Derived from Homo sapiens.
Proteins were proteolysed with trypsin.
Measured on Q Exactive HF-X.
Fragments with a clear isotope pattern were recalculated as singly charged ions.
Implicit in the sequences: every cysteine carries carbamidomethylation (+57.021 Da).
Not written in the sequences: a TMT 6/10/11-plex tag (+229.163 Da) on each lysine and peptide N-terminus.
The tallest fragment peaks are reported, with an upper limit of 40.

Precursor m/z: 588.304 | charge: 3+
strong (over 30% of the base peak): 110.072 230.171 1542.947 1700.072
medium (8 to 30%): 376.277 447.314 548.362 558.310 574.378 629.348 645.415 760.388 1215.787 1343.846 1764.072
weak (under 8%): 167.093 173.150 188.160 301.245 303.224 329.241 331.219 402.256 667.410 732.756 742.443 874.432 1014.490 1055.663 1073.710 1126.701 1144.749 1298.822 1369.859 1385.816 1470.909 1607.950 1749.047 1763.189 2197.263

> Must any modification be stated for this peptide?
Yes. To report: oxidation on M7.

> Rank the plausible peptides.
VNDAMNM(ox)GHTAK (high)

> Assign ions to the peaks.
ion	m/z
intact tag	230.17
imm(H)	110.07
y(3)	548.36
y(1)	376.28
y(2)	447.31
b(3)	558.31
b(4)	629.35
b(5)	760.39
b(6)	874.43
y(4)-H2O	667.41
a(1)	301.25
y(5)	742.44
b(8)-CH4SO	1014.49
b(1)	329.24

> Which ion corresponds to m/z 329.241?
m/z 329.241: b(1), the first residue (V), charge 1+.

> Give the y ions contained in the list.
y1, y2, y3 and y5.